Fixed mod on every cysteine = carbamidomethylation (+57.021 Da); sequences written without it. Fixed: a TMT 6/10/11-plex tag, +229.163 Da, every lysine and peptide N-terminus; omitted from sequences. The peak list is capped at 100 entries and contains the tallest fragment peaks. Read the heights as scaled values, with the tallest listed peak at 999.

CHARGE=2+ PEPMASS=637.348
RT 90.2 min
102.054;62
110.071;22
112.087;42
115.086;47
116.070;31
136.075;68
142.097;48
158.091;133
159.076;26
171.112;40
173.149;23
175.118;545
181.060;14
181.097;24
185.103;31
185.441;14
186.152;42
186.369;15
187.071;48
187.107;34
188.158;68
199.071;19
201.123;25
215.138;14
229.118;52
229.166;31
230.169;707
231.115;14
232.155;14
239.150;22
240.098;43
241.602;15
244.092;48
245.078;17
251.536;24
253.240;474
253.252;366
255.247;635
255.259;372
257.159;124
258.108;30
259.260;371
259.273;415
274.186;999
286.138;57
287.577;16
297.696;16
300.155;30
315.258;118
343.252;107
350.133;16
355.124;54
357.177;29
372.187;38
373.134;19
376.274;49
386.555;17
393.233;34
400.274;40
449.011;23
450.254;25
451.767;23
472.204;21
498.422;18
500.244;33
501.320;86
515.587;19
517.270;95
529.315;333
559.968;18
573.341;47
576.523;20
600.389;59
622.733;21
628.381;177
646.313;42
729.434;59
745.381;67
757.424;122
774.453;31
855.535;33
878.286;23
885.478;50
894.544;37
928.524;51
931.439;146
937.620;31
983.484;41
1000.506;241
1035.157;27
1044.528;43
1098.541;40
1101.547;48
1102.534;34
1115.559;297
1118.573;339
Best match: IGEVEQDVR, very strong, 99%
PTMs: only the fixed ones
Bonds covered: 8 of 8
Species: Mytilus galloprovincialis
Stretches of unproven order: none
Peak identities:
y2+ 274.19
tag ion 230.17
y1+ 175.12
b3+ 529.32
b7+ 1000.51
b4+ 628.38
y8+ 931.44
y1-NH3+ 158.09
y2-NH3+ 257.16
b5+ 757.42
a1+ 315.26
b1+ 343.25
y4+ 517.27
a3+ 501.32
y6+ 745.38
imm. E 102.05
a5+ 729.43
a4+ 600.39
internal-GEV 286.14
internal-EQD-H2O 355.12
b6+ 885.48
imm. R-NH3 112.09
y5+ 646.31
b7-NH3+ 983.48
b2+ 400.27
y3-NH3+ 372.19
y4-NH3+ 500.24
internal-VEQ 357.18
internal-VEQD 472.20
internal-EQD 373.13

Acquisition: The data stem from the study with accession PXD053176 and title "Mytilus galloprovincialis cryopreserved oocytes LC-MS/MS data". The sample material stems from Mytilus galloprovincialis. Experimental condition: material: oocytes; multiplexed conditions: seawater control, DMSO 1.5 M, ethylene glycol 1.5 M, each cryoprotectant with flash freezing or monitored slow freezing; fraction: 1. Proteolysis: trypsin. The mass spectrometer used for acquisition was LTQ Orbitrap Elite.